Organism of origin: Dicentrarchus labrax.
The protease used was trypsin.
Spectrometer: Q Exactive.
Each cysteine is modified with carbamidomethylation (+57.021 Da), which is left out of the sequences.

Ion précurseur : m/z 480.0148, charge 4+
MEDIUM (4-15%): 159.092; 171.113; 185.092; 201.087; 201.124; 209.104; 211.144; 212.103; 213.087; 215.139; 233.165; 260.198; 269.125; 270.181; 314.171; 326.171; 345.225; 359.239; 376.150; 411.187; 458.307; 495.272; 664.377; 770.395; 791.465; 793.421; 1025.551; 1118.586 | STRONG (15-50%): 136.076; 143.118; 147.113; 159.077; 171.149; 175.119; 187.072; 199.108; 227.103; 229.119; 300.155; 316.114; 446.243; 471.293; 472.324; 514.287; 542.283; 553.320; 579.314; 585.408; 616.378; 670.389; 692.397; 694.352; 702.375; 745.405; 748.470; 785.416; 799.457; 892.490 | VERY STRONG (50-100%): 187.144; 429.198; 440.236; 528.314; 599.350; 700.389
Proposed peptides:
#1 VVAHSLGLDPEVFLGAHR - confident
Formula: C87H137N25O24
Monoisotopic mass: 1916.0268 Da
Mass error: +1.7 ppm
Intensity explained: 22%
Bond coverage: 9 of 17
From protein: Fe2OG dioxygenase domain-containing protein (si:dkey-10o6.2, A0A8C4DT79)
Position in protein: 146-163
Organism: Dicentrarchus labrax
Measured neutral mass: 1916.030 Da
Stretches of unproven order: V1-A3, H4-G7, L8-D9, G15-H17
Assignments:
a_2: 171.149
y_1: 175.119
b_3: 270.181
LDP internal: 326.171
y_4: 440.236
b_10++: 495.272
y_5: 553.320
b_7: 664.377
y_6: 700.389
y_7: 799.457
b_9: 892.490
y_9: 1025.551
b_11: 1118.586
Likely also present: IDAELLDAAGPNLK (3+), giving y_1 147.113, b_2 229.119, y_2 260.198, b_3 300.155, b_4 429.198, y_4 471.293, y_5 528.314, b_5 542.283, y_6 599.350, y_7 670.389, b_7 770.395, y_8 785.416